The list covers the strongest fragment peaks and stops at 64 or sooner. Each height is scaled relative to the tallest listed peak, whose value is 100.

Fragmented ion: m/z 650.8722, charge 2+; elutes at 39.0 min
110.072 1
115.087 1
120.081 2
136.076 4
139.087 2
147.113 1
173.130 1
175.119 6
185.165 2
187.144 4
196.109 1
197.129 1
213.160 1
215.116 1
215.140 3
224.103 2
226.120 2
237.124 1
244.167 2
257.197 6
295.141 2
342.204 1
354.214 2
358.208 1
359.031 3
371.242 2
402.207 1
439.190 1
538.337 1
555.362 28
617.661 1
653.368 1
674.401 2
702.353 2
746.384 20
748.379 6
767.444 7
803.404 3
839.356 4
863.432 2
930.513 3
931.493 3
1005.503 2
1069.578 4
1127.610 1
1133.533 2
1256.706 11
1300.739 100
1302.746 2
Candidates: no confident match

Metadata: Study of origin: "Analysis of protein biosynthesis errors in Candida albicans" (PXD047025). Species: Candida albicans. The sample: strain: T0; genotype: wild type; material: cells; medium: YPD; time: exponential phase (OD 1.0-1.5). Peptides were generated by digestion with trypsin. MS/MS acquired on Q Exactive.